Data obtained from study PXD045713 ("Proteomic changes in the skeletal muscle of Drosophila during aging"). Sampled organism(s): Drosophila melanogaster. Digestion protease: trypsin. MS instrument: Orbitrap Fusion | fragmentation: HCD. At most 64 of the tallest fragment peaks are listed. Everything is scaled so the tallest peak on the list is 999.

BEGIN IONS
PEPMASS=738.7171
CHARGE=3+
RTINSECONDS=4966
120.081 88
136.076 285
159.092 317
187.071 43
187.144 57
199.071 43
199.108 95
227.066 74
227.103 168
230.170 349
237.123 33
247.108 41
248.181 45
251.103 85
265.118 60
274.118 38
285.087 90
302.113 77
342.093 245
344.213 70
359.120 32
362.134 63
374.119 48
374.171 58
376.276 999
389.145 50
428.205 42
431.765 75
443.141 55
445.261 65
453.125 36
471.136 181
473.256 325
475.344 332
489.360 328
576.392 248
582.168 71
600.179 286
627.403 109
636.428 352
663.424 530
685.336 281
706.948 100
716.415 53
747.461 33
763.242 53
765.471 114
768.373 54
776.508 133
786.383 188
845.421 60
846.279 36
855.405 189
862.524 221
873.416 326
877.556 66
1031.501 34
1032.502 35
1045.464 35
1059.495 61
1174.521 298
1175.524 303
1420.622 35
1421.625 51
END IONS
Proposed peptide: [TMT6plex]-NEPDTSWDYTLSTVK[TMT6plex] (0.99)
Precursor mass error: +1.7 ppm
Bond coverage: 13 of 14
Precursor neutral mass: 2213.129 Da
Order not shown by the fragments: P3-D4
Assignments: 136.076 -> Imm-Y, 159.092 -> Imm-W, 199.108 -> int EP-CO, 227.103 -> int EP, 230.170 -> intact tag, 237.123 -> int YT-CO, 247.108 -> int YT-H2O, 265.118 -> int YT, 274.118 -> int SW, 302.113 -> int WD, 344.213 -> b1, 376.276 -> y1, 389.145 -> int SWD, 445.261 -> a2, 473.256 -> b2, 475.344 -> y2, 576.392 -> y3, 663.424 -> y4, 685.336 -> b4, 768.373 -> b5-H2O, 776.508 -> y5, 786.383 -> b5, 845.421 -> a6, 855.405 -> b6-H2O, 873.416 -> b6, 877.556 -> y6, 1031.501 -> a7, 1032.502 -> a7 M+1, 1059.495 -> b7, 1174.521 -> b8, 1175.524 -> b8 M+1, 1420.622 -> b10-H2O, 1421.625 -> b10-H2O M+1